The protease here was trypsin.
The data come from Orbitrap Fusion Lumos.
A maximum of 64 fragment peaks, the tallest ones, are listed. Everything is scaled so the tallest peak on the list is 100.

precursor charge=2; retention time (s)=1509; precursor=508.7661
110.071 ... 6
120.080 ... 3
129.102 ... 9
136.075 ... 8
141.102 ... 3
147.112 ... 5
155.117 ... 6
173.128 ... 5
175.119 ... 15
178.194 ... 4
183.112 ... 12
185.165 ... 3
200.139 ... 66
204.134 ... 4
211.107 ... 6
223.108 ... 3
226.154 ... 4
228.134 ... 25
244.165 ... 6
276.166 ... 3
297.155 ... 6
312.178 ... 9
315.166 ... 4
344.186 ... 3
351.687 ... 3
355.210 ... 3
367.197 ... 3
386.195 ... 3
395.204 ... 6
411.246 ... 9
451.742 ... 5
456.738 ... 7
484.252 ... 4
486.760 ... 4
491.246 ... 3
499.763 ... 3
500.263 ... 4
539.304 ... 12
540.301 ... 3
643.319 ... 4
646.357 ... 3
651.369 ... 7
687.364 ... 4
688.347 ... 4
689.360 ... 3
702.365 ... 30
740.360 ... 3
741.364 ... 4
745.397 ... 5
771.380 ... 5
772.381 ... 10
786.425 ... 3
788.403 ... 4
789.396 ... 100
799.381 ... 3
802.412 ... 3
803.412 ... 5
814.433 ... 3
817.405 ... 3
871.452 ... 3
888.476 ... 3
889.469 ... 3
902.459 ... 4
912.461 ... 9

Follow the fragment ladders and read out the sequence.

At charge 2+, a precursor m/z of 508.7661 gives a neutral mass of 1015.518 Da.

y ions read from the C-terminal end; the starting point is water plus a proton (19.018):
y1 175.119: +156.101 = R
y2 312.178: +137.059 = H
y3 411.246: +99.068 = V
y4 539.304: +128.058 = Q
y5 702.365: +163.061 = Y
y6 789.396: +87.031 = S
Last y -> MH+ (whole peptide): 227.13 = a gap that could be A + R, or L/I + N, or Q + V

Reading from the N-terminal end, the b series starts at a proton (1.007):
b2 228.134: +227.127 = a gap that could be A + R, or L/I + N, or Q + V
b3 315.166: +87.032 = S

From these steps alone: [gap 227.127]SYQVHR.

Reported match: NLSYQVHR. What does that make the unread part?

227.127: NL, 227.127 by calculation
Peptide mass: 1015.520 Da (calculated).

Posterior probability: 0.99
Peak annotations:
* 789.396 = y6
* 200.139 = a2
* 702.365 = y5
* 228.134 = b2
* 175.119 = y1
* 539.304 = y4
* 312.178 = y2
* 411.246 = y3
* 136.075 = imm. Y
* 297.155 = b3-H2O
* 110.071 = imm. H
* 395.204 = y6(2+)
* 211.107 = b2-NH3
* 451.742 = y7(2+)
* 315.166 = b3
* 499.763 = parent-H2O(2+)
* 351.687 = y5(2+)
* 386.195 = y6-H2O(2+)
Probably co-isolated: FLRPHYGK (2+, m/z 509.28): y1 147.112, y2 204.134, y3 367.197, b5 651.369, b6 814.433, b7 871.452